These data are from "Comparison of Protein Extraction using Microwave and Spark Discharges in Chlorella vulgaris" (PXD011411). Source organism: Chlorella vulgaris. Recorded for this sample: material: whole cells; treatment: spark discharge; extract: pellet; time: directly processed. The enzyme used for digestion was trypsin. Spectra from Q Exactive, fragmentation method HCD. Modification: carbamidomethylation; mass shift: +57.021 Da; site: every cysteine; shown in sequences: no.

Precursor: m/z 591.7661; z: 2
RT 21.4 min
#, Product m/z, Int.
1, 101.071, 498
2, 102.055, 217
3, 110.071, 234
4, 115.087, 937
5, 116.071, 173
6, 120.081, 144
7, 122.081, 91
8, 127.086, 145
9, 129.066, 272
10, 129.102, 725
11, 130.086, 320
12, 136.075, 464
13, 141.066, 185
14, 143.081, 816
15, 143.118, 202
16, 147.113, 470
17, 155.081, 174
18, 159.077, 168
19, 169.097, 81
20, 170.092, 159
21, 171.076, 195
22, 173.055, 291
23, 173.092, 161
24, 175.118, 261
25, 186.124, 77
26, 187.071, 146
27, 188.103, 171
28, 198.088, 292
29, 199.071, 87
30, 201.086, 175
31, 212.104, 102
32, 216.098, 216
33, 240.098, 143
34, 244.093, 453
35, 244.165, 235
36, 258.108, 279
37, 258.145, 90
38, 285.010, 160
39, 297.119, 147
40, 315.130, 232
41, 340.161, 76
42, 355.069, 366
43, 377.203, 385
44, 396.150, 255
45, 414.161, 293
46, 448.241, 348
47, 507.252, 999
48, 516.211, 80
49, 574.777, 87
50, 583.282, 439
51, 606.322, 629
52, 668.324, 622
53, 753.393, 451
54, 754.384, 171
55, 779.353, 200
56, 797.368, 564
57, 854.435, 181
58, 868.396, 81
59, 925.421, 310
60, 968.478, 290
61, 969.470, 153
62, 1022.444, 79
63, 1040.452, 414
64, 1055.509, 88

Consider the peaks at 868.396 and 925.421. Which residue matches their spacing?
The peaks are 57.025 apart, matching glycine (G) with residue mass 57.021.

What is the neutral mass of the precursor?
The value is 1181.518 Da, the product of (m/z − 1.00728) and 2.

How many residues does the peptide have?
Peptide length = 12 residues.

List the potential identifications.
AADGAEGYATEK (0.99)

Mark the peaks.
115.087: a2
143.081: b2
129.102: y1-18
668.324: y6
797.368: y7
147.113: y1
136.075: immonium Y
244.093: internal ADG
1040.452: y10
377.203: y3
448.241: y4
130.086: y1-17
925.421: y9
258.108: b3
315.130: b4
102.055: immonium E
779.353: y7-18
297.119: b4-18
240.098: b3-18
258.145: y2-18
868.396: y8
1022.444: y10-18

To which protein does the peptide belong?
NAD-dependent epimerase/dehydratase domain-containing protein (D9Q98_001583, A0A9D4TW07), residues 377 to 388.

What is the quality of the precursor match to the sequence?
m/z (calc) = 591.7673; error = -2.0 ppm.

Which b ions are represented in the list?
b2, b3 and b4.

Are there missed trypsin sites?
Zero.